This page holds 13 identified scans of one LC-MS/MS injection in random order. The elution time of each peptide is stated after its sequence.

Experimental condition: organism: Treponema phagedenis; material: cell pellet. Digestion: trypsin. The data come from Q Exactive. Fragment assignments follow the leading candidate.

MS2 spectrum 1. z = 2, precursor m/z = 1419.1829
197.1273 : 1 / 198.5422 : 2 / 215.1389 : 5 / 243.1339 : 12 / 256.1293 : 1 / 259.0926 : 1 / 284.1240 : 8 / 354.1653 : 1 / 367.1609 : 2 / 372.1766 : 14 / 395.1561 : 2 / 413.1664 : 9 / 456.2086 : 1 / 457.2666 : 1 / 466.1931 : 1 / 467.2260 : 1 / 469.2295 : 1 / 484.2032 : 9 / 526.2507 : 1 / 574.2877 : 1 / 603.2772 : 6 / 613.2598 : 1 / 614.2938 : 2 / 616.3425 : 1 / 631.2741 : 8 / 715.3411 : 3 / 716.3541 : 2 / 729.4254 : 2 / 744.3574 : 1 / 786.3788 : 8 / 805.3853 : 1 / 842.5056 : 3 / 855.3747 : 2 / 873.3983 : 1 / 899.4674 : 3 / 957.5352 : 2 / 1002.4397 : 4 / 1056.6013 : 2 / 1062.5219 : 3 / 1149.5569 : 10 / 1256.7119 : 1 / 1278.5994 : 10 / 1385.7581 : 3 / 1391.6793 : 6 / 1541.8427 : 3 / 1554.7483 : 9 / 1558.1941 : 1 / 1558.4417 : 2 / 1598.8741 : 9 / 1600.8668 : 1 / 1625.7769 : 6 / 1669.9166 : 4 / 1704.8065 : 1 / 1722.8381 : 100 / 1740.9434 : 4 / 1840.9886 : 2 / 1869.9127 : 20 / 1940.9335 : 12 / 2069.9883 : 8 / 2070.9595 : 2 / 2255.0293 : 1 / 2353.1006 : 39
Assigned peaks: y3 +YER 467.2260, y4 +F 614.2938, y5 +T 715.3411, y6 +A 786.3788, y7 +I 899.4674, y8 +Y 1062.5219, y9 +S 1149.5569, y10 +E 1278.5994, y11 +L 1391.6793, y12 +Y 1554.7483, y13 +A 1625.7769, y14 +P 1722.8381, y15 +F 1869.9127, y16 +A 1940.9335, y17 +E 2069.9883, y20 +PGE 2353.1006, b2 +LE 243.1339, b3 +E 372.1766, b3-H2O 354.1653, a2 215.1389, internal EE 259.0926, internal PGE 284.1240, internal PGEE 413.1664, internal EEIP 469.2295, internal PGEEA 484.2032, internal PAYLE 574.2877, internal PGEEAF 631.2741
Peptide call: LEEIPGEEAFPAYLESYIATFYER
Estimated probability: 99%
Elution time: 95.5 minutes

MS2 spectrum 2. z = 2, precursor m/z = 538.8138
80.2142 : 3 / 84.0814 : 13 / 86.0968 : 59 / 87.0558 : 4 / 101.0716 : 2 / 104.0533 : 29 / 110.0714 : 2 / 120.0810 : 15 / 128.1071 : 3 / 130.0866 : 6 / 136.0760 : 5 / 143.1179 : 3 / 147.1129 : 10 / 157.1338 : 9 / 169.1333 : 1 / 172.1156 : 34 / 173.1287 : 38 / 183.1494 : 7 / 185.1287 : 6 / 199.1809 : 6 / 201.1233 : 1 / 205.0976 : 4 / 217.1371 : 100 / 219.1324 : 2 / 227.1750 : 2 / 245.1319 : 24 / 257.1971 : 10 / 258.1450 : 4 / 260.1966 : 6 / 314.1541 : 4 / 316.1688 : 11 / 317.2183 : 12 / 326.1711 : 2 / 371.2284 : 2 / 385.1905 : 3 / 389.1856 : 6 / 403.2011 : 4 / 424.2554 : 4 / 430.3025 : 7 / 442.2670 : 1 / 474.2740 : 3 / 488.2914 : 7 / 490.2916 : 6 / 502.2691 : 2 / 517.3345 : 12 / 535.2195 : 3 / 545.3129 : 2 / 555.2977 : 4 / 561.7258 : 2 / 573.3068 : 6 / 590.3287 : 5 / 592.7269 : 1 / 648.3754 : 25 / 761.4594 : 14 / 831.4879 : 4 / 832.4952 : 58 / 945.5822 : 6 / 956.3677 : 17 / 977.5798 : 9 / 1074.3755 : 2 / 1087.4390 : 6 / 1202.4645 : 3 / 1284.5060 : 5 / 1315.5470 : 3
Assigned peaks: y1 +K 147.1129, y2 +I 260.1966, y3 +G 317.2183, y4 +L 430.3025, y5 +S 517.3345, y6 +M 648.3754, y7 +I 761.4594, y8 +A 832.4952, y9 +I 945.5822, b2 +MI 245.1319, b3 +A 316.1688, y1-NH3 130.0866, a2 217.1371, internal IA-CO 157.1338, internal SL-CO 173.1287, internal IA 185.1287, internal SL 201.1233, internal SLG 258.1450, internal SLGI 371.2284, internal MSLG 389.1856, internal AIMS 403.2011, imm. K-NH3 84.0814, imm. L/I 86.0968, imm. M 104.0533
Peptide call: MIAIMSLGIK
Estimated probability: 99%
Elution time: 62.7 minutes

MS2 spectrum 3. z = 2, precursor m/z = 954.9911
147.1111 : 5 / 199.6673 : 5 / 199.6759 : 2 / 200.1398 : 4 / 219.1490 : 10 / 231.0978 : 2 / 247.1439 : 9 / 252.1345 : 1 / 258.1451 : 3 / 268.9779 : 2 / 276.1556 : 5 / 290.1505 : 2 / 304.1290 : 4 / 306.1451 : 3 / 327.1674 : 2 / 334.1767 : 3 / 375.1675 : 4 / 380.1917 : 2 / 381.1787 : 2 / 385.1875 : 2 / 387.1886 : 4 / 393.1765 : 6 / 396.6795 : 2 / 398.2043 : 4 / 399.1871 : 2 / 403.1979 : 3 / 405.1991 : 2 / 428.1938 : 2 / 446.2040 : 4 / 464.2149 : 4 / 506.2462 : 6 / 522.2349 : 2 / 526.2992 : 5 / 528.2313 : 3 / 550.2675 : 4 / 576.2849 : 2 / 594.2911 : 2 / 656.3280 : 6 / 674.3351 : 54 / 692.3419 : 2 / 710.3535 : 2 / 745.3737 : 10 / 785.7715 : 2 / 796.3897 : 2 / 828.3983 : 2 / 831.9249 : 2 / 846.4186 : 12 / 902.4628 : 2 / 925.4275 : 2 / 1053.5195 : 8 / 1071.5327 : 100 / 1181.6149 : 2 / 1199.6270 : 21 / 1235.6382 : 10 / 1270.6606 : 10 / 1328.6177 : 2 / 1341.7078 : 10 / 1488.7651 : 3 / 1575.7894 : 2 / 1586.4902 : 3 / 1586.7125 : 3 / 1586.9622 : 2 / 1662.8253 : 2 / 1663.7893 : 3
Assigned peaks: y1 +K 147.1111, y2 +E 276.1556, y3 +E 405.1991, y4 +T 506.2462, y6 +PA 674.3351, y7 +A 745.3737, y8 +T 846.4186, y10 +PQ 1071.5327, y11 +K 1199.6270, y12 +A 1270.6606, y13 +A 1341.7078, y14 +F 1488.7651, y15 +S 1575.7894, y16 +S 1662.8253, y16(2+) 831.9249, b2 +FV 247.1439, b3 +S 334.1767, b7 710.3535, b12 1235.6382, y2-H2O 258.1451, y3-H2O 387.1886, y6-H2O 656.3280, y8-H2O 828.3983, y10-H2O 1053.5195, y11-H2O 1181.6149, b4-H2O 403.1979, b5-H2O 550.2675, b7-H2O 692.3419, a2 219.1490, internal AK 200.1398, internal TE 231.0978, internal FAA 290.1505, internal SFA 306.1451, internal PQT 327.1674, internal SSFA 393.1765, internal PQTA 398.2043, internal PATE 399.1871, internal PATEE 528.2313
Peptide call: FVSSFAAKPQTAPATEEK
Estimated probability: 99%
Elution time: 33.5 minutes

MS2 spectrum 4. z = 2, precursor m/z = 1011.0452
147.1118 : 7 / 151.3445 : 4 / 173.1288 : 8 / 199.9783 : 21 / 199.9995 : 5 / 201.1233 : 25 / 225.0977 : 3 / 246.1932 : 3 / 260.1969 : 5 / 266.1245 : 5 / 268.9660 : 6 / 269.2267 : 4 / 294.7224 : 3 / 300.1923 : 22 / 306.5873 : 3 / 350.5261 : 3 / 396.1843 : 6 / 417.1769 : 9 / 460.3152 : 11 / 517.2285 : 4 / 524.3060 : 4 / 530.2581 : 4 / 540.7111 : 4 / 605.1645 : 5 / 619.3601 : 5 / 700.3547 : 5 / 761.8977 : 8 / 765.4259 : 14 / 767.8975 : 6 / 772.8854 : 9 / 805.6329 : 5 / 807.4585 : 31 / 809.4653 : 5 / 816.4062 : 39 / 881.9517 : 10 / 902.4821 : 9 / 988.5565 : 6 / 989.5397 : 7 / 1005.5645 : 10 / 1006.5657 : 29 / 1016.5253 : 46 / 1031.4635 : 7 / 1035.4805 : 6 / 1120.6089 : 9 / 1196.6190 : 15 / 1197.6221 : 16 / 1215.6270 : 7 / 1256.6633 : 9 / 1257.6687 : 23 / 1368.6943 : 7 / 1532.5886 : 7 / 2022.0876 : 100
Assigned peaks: y1 +K 147.1118, y2 +I 260.1969, y4 +SL 460.3152, y7 +PSY 807.4585, y9 +PT 1005.5645, y11 +HN 1256.6633, b2 +TV 201.1233, b3 +V 300.1923, b7 765.4259, b8 +H 902.4821, b9 +N 1016.5253, b6-H2O 619.3601, b11-H2O 1196.6190, b14-NH3(2+) 772.8854, a2 173.1288, internal SH 225.0977, internal HQ 266.1245, internal HQHN 517.2285, b11-H2O M+1 1197.6221
Peptide call: TVVLSHQHNPTPSYSLIK
Estimated probability: 99%
Elution time: 36.7 minutes

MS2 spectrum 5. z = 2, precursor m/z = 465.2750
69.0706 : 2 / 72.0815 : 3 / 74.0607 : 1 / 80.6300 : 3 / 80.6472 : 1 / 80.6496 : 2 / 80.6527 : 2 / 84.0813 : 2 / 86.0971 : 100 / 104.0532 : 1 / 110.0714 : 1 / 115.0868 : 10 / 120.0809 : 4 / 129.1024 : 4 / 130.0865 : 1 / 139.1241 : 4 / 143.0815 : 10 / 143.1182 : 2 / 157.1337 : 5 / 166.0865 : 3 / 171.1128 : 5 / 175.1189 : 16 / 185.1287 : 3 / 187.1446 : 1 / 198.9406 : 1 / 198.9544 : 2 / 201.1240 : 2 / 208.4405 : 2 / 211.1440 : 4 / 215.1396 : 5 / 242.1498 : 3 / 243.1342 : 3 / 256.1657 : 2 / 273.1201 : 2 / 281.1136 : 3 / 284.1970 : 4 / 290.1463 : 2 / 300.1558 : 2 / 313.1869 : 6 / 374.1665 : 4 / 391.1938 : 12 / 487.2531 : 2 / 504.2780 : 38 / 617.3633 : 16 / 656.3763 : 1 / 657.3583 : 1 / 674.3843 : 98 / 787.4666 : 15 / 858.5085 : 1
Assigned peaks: y1 +R 175.1189, y2 +D 290.1463, y3 +T 391.1938, y4 +L 504.2780, y5 +I 617.3633, y6 +G 674.3843, y7 +I 787.4666, y8 +A 858.5085, b2 +AA 143.0815, b3 +I 256.1657, b4 +G 313.1869, y2-NH3 273.1201, y3-NH3 374.1665, y4-NH3 487.2531, y6-H2O 656.3763, y6-NH3 657.3583, a2 115.0868, internal IG-CO 143.1182, internal AI-CO 157.1337, internal IG 171.1128, internal AI 185.1287, internal LT-CO 187.1446, internal LT 215.1396, internal AIG 242.1498, internal IGI 284.1970, imm. T 74.0607, imm. L/I 86.0971
Peptide call: AAIGILTDR
Estimated probability: 99%
Elution time: 43.3 minutes

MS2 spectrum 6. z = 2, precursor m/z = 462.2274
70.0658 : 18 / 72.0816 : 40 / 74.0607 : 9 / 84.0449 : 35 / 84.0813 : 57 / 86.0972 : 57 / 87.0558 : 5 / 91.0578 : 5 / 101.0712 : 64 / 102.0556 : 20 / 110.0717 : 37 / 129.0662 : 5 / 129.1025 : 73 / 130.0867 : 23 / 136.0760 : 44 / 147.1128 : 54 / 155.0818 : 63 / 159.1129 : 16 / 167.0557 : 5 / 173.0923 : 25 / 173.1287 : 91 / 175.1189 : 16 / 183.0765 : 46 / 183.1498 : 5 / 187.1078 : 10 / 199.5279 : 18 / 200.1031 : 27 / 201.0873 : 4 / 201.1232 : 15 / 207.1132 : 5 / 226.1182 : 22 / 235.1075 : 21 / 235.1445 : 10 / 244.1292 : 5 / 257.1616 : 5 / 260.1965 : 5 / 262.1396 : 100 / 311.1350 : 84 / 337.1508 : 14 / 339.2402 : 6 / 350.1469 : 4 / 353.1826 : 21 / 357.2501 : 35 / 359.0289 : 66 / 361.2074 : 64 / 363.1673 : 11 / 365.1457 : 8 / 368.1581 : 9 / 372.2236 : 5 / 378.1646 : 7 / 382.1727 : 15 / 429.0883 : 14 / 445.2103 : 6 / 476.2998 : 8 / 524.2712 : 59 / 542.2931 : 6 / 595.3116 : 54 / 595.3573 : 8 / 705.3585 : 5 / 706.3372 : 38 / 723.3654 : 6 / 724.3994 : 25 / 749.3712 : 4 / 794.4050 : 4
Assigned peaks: y1 +K 147.1128, y2 +D 262.1396, y3 +V 361.2074, y4 +Y 524.2712, y5 +A 595.3116, y6 +Q 723.3654, y7 +A 794.4050, b2 +EA 201.0873, y1-H2O 129.1025, y1-NH3 130.0867, y2-H2O 244.1292, y6-H2O 705.3585, y6-NH3 706.3372, y6-H2O(2+) 353.1826, b2-H2O 183.0765, b3-H2O 311.1350, b4-H2O 382.1727, a1 102.0556, a2 173.0923, internal AQ 200.1031, internal AY-CO 207.1132, internal AY 235.1075, internal QAY 363.1673, internal YVD 378.1646, imm. V 72.0816, imm. E-H2O 84.0449, imm. K-NH3 84.0813, imm. Q 101.0712, imm. Y 136.0760
Peptide call: EAQAYVDK
Estimated probability: 99%
Elution time: 19.6 minutes

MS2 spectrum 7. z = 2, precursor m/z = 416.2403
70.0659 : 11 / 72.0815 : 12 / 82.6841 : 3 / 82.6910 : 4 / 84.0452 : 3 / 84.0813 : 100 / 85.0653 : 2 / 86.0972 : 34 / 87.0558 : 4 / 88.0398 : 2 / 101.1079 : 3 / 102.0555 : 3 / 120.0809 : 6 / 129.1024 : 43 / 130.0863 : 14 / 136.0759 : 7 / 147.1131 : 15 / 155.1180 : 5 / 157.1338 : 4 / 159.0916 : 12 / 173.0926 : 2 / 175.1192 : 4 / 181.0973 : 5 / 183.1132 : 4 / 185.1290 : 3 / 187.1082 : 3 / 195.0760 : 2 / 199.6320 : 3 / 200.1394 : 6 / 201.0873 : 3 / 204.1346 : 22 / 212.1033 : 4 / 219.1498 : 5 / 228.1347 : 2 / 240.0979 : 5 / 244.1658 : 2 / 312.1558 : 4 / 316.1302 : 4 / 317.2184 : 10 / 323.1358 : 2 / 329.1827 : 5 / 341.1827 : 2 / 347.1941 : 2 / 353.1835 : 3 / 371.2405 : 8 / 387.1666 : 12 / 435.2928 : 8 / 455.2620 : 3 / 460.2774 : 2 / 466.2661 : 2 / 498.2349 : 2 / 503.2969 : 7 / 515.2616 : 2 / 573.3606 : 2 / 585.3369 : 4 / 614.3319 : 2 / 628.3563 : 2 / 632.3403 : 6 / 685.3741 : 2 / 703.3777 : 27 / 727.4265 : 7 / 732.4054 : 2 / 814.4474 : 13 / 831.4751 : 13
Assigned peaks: y1 +K 147.1131, y2 +G 204.1346, y3 +L 317.2184, y4 +W 503.2969, y5 +E 632.3403, y6 +A 703.3777, b2 +KA 200.1394, b3 +E 329.1827, b4 +W 515.2616, b6 +LG 685.3741, y1-H2O 129.1024, y1-NH3 130.0863, y2-NH3 187.1082, y5-H2O 614.3319, b2-NH3 183.1132, b3-NH3 312.1558, b4-NH3 498.2349, a1 101.1079, precursor 831.4751, internal AEW 387.1666, imm. E-H2O 84.0452, imm. K-NH3 84.0813, imm. L/I 86.0972, imm. E 102.0555, imm. W 159.0916
Peptide call: KAEWLGK
Estimated probability: 99%
Elution time: 24.0 minutes

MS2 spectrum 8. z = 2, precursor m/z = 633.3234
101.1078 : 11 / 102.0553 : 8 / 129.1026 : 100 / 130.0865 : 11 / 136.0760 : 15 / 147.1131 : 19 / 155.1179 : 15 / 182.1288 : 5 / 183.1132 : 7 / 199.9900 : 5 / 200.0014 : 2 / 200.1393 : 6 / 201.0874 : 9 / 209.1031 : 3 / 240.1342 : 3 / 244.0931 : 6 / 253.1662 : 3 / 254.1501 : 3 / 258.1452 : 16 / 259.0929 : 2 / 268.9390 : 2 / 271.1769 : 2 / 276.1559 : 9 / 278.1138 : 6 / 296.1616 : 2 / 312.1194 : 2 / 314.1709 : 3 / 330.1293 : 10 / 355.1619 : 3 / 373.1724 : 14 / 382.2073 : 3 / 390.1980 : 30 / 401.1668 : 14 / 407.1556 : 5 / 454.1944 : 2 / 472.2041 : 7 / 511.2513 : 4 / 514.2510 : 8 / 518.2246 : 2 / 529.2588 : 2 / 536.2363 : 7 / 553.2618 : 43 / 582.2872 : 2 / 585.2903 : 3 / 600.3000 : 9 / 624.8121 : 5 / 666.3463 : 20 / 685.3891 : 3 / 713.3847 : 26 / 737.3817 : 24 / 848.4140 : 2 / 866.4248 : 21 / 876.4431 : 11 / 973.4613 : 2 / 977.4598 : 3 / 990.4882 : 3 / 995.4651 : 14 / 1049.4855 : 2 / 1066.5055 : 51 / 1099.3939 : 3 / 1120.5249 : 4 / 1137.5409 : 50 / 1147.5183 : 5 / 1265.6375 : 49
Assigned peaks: y1 +K 147.1131, y2 +E 276.1559, y3 +N 390.1980, y4 +Y 553.2618, y5 +L 666.3463, y6 +A 737.3817, y7 +E 866.4248, y8 +E 995.4651, y9 +A 1066.5055, y10 +A 1137.5409, b2 +KA 200.1393, b3 +A 271.1769, b5 +EE 529.2588, b6 +A 600.3000, b7 +L 713.3847, b8 +Y 876.4431, b9 +N 990.4882, y1-H2O 129.1026, y1-NH3 130.0865, y2-H2O 258.1452, y3-NH3 373.1724, y4-NH3 536.2363, y7-H2O 848.4140, y8-H2O 977.4598, y9-NH3 1049.4855, y10-NH3 1120.5249, b2-H2O 182.1288, b2-NH3 183.1132, b3-H2O 253.1662, b3-NH3 254.1501, b4-H2O 382.2073, b5-H2O 511.2513, b6-H2O 582.2872, b9-NH3 973.4613, a1 101.1078, a7 685.3891, precursor-NH3(2+) 624.8121, precursor 1265.6375, internal AE 201.0874, internal NE 244.0931, internal EE 259.0929, internal YN 278.1138, internal EAL-H2O 296.1616, internal AEE-H2O 312.1194, internal EAL 314.1709, internal AEE 330.1293, internal AAEE 401.1668, internal YNE 407.1556, imm. E 102.0553, imm. Y 136.0760
Peptide call: KAAEEALYNEK
Estimated probability: 99%
Elution time: 22.8 minutes

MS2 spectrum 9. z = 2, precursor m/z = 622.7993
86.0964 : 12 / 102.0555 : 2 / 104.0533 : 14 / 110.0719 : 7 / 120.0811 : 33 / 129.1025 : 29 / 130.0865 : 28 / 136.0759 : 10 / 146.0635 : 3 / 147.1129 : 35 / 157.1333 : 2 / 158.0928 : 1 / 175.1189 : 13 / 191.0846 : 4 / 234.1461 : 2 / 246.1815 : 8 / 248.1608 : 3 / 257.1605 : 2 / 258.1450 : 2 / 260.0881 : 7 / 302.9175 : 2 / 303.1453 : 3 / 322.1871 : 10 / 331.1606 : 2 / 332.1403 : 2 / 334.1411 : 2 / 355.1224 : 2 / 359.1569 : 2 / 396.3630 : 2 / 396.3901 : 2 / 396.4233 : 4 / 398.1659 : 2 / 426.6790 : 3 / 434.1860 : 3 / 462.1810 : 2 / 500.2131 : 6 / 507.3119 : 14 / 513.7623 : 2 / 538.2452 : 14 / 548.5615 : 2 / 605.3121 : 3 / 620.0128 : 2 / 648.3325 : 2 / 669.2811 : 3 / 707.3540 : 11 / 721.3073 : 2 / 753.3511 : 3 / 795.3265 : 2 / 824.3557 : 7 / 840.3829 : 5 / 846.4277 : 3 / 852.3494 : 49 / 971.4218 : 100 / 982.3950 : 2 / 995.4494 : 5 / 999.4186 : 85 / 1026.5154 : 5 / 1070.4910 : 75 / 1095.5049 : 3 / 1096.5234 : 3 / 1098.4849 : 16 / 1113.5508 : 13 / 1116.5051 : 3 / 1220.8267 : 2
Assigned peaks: y1 +K 147.1129, y2 +V 246.1815, y6 707.3540, y8 +YR 1026.5154, y8(2+) 513.7623, y9 +S 1113.5508, b4 538.2452, b6 +PC[Carbamidomethyl] 795.3265, b6(2+) 398.1659, b7 +G 852.3494, b7(2+) 426.6790, b8 +F 999.4186, b8(2+) 500.2131, b9 +V 1098.4849, y1-H2O 129.1025, y1-NH3 130.0865, y7-NH3 846.4277, y9-NH3 1096.5234, b8-NH3 982.3950, a2 191.0846, a7 824.3557, a8 971.4218, a9 1070.4910, internal PC[Carbamidomethyl]GF 462.1810, imm. M 104.0533, imm. F 120.0811, imm. Y 136.0759
Peptide call: MSYRPC[Carbamidomethyl]GFVK
Estimated probability: 99%
Elution time: 33.5 minutes

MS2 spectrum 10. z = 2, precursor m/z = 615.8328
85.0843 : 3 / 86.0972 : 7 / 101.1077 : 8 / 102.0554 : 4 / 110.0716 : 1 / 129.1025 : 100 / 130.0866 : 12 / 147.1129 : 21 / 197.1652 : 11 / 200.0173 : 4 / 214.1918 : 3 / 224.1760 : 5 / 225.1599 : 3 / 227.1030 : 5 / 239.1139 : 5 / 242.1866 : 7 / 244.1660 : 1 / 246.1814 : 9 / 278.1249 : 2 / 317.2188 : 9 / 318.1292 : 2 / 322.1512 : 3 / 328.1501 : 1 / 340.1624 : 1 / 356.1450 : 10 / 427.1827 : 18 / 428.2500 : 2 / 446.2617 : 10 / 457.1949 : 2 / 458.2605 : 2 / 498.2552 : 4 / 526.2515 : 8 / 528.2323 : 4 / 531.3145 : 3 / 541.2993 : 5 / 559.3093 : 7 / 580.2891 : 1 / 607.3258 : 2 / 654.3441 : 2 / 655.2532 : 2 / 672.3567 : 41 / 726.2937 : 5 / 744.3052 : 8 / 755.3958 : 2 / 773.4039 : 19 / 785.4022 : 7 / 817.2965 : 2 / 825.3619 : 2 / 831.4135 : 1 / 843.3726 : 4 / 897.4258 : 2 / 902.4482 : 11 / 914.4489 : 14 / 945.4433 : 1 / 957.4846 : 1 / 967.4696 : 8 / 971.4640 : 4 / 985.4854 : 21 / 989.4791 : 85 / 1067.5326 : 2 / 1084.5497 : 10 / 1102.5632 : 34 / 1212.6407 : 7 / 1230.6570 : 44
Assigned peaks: y1 +K 147.1129, y2 +V 246.1814, y3 +A 317.2188, y4 +E 446.2617, y6 +PE 672.3567, y7 +T 773.4039, y8 +E 902.4482, y9 +S 989.4791, y10 +L 1102.5632, b2 +KL 242.1866, b4 +SE 458.2605, b5 +T 559.3093, b7 +PE 785.4022, b8 +E 914.4489, b9 +A 985.4854, b10 +V 1084.5497, y1-H2O 129.1025, y1-NH3 130.0866, y4-H2O 428.2500, y6-H2O 654.3441, y7-H2O 755.3958, y9-H2O 971.4640, b2-H2O 224.1760, b2-NH3 225.1599, b5-H2O 541.2993, b8-NH3 897.4258, b9-H2O 967.4696, b10-NH3 1067.5326, a1 101.1077, a2 214.1918, a5 531.3145, a9 957.4846, precursor-NH3(2+) 607.3258, precursor 1230.6570, internal PE 227.1030, internal SET 318.1292, internal ETP 328.1501, internal PEE 356.1450, internal PEEA 427.1827, internal ETPE 457.1949, internal PEEAV 526.2515, imm. L/I 86.0972, imm. E 102.0554
Peptide call: KLSETPEEAVK
Estimated probability: 99%
Elution time: 23.4 minutes

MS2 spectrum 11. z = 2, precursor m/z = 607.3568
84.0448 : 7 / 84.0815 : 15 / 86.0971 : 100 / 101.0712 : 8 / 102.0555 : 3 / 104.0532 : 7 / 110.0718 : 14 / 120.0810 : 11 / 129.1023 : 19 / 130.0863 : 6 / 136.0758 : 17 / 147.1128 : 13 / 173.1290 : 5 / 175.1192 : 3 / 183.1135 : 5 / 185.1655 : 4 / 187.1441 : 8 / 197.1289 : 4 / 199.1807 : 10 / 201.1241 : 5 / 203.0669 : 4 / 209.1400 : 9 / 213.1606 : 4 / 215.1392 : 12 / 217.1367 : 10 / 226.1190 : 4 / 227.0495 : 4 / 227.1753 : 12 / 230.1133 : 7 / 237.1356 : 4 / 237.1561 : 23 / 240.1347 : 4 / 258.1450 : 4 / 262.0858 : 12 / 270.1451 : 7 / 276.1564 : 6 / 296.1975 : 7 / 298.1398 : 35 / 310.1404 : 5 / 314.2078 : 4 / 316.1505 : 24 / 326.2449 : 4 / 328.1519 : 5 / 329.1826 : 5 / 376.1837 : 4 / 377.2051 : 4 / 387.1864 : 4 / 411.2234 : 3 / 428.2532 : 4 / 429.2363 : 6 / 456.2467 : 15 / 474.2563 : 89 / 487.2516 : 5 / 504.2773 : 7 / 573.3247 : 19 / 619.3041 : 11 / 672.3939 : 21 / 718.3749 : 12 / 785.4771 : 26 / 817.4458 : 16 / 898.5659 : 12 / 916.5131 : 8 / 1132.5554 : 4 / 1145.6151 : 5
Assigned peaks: y1 +K 147.1128, y2 +E 276.1564, y3 +T 377.2051, y4 +P 474.2563, y5 +V 573.3247, y6 +V 672.3939, y7 +L 785.4771, y8 +I 898.5659, b2 +DS 203.0669, b3 +I 316.1505, b4 +I 429.2363, y1-H2O 129.1023, y1-NH3 130.0863, y2-H2O 258.1450, y4-H2O 456.2467, b3-H2O 298.1398, b4-H2O 411.2234, internal SI-CO 173.1290, internal SI-H2O 183.1135, internal LV-CO 185.1655, internal VP 197.1289, internal II-CO 199.1807, internal SI 201.1241, internal LV 213.1606, internal II 227.1753, internal VVP 296.1975, internal PTE-H2O 310.1404, internal SII 314.2078, internal ILV 326.2449, internal PTE 328.1519, imm. E-H2O 84.0448, imm. K-NH3 84.0815, imm. L/I 86.0971, imm. E 102.0555
Peptide call: DSIILVVPTEK
Estimated probability: 99%
Another precursor seems to contribute: TC[Carbamidomethyl]VTLVTQVVVDKNDK, 3+, precursor 606.99. Ions: b2 262.0858, y3 376.1837, y4 504.2773, y5 619.3041, y6 718.3749, y7 817.4458, y8 916.5131, y10 1145.6151
Elution time: 56.7 minutes

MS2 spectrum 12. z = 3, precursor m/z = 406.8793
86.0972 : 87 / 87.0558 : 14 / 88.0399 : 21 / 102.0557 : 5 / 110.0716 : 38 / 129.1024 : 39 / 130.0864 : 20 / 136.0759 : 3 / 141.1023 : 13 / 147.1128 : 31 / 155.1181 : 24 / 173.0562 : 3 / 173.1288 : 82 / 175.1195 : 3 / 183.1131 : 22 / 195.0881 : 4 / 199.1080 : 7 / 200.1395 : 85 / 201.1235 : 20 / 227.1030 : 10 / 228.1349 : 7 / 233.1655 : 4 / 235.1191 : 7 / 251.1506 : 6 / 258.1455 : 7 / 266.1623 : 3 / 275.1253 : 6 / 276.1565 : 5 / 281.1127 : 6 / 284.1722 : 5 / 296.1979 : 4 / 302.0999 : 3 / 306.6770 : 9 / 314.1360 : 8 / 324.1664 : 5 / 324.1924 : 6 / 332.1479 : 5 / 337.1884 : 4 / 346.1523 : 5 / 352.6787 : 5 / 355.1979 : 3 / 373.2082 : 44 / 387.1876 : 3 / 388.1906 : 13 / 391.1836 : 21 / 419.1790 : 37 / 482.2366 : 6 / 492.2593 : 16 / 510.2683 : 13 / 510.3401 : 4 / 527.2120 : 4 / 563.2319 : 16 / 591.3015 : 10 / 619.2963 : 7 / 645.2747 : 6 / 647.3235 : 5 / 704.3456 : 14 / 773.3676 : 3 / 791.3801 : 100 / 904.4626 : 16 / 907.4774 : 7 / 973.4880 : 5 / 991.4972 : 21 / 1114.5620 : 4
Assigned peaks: y1 +K 147.1128, y2 +E 276.1565, y3 +P 373.2082, y4 +H 510.2683, y5 +H 647.3235, y5(2+) 324.1664, y6 +G 704.3456, y6(2+) 352.6787, y7 +S 791.3801, y8 +L 904.4626, y9 +S 991.4972, b2 +NI 228.1349, y1-H2O 129.1024, y1-NH3 130.0864, y2-H2O 258.1455, y3-H2O 355.1979, y4-H2O 492.2593, y7-H2O 773.3676, y7-H2O(2+) 387.1876, y9-H2O 973.4880, a1 87.0558, a2 200.1395, internal IS-CO 173.1288, internal IS-H2O 183.1131, internal GH 195.0881, internal PE-CO 199.1080, internal IS 201.1235, internal PE 227.1030, internal HP 235.1191, internal HH 275.1253, internal GHH 332.1479, internal SGHH 419.1790, imm. L/I 86.0972, imm. E 102.0557, imm. H 110.0716
Peptide call: NISLSGHHPEK
Estimated probability: 99%
Elution time: 18.7 minutes

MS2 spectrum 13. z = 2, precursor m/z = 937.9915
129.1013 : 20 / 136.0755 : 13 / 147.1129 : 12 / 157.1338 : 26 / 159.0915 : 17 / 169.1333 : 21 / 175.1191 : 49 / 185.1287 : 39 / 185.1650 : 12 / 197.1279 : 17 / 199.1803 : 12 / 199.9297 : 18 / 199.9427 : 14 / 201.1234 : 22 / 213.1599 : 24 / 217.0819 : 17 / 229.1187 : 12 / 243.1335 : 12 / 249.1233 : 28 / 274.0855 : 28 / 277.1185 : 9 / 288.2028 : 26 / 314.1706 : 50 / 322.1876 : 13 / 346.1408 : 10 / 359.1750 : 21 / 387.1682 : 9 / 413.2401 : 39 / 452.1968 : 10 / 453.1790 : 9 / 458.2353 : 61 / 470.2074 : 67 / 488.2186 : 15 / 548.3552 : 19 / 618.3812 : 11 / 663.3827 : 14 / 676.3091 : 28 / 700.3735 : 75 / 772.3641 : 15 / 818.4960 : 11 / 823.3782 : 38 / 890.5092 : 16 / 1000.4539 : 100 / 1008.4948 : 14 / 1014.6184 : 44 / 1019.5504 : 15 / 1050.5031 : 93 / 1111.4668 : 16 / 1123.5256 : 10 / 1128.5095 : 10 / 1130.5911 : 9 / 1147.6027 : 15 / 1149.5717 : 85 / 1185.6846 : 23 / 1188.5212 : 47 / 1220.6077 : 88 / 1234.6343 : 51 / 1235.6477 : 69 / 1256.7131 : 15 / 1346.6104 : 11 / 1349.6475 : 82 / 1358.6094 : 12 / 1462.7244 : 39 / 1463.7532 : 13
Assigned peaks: y1 +R 175.1191, y4 +PAD 458.2353, y6 +SM 676.3091, y7 +F 823.3782, y9 +NL 1050.5031, y10 +V 1149.5717, y11 +A 1220.6077, y12 +E 1349.6475, y13 +I 1462.7244, b2 +AL 185.1287, b3 +E 314.1706, b4 +V 413.2401, a2 157.1338, internal SMPA 387.1682
Peptide call: ALEVIEAVNLFSMPADR
Estimated probability: 99%
Elution time: 78.2 minutes